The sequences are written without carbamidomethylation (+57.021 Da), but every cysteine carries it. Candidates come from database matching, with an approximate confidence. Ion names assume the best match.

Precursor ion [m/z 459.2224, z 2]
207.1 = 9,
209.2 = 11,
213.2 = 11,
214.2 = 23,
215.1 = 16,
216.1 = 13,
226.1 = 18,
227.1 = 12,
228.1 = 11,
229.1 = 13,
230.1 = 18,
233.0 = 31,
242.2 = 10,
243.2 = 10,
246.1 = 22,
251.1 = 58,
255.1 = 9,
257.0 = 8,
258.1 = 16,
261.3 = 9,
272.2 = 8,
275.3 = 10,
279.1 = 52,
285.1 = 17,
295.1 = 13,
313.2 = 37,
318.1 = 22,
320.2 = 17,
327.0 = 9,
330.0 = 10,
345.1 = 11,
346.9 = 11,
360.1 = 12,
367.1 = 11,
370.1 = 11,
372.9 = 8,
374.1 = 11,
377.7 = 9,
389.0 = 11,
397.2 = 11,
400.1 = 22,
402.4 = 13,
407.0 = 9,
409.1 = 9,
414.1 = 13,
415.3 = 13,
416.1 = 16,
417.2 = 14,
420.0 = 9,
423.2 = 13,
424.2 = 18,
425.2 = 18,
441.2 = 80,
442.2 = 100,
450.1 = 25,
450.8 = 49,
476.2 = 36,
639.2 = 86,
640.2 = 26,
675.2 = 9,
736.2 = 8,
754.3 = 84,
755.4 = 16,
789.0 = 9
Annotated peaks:
m/z 275.3: y2
m/z 476.2: y4
m/z 639.2: y5
m/z 320.2: y5^2
m/z 754.3: y6
m/z 279.1: b2
m/z 442.2: b3
m/z 424.2: b3-H2O
m/z 251.1: a2
m/z 414.1: a3
m/z 640.2: y5 isotope
m/z 755.4: y6 isotope
Possible sequences:
1. YDYSNKK (99%)
Monoisotopic mass: 916.4290 Da; Error: +1.3 ppm; Cleavages seen: 4 of 6; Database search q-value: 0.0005

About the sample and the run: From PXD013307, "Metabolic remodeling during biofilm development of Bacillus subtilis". The specimen is from Bacillus subtilis subsp. subtilis NCIB 3610 = ATCC 6051 = DSM 10. Cell pellets lysed in 6 M guanidine HCl with heating, methanol precipitation, reduction/alkylation (TCEP/CAA) in urea, overnight trypsin digestion, Strata-X desalting; peptides analysed by nanoLC-MS/MS on Orbitrap instruments. The sample: strain: NCIB 3610; material: pellicle biofilm cells; time: 32 h. Digestion was done with trypsin. MS2 fragmentation method: HCD. The fragment scans are low resolution (about ±0.5 m/z).